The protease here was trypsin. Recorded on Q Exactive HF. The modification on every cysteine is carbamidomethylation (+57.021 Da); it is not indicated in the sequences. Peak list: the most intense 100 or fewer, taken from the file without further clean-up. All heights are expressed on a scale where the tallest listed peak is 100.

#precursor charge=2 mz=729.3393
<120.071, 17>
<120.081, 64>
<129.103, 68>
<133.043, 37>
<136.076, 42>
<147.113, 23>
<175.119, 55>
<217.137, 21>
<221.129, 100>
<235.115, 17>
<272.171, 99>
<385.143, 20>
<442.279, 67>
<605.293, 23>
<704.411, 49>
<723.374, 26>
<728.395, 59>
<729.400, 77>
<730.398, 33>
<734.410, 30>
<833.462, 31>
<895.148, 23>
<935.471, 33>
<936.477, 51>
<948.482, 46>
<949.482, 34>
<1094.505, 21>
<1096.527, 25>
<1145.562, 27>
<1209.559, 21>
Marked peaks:
175.119  y1
272.171  y2
442.279  y4
704.411  y6
833.462  y7
948.482  y8
1209.559  y10
1145.562  y10-CH4SO
221.129  a2
120.081  Imm-F
136.076  Imm-Y
949.482  y8 isotope
Top candidate: TFNM[Oxidation]DEYVGIPR (99%)
Modified residues: oxidation on M4; Chemical formula: C64H96N16O21S; Calculated monoisotopic mass: 1456.6657 Da; Share of listed intensity explained: 51%; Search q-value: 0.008; Neutral mass: 1456.664 Da; Order taken from the database: T1-F2, N3-M4, Y7-V8, G9-I10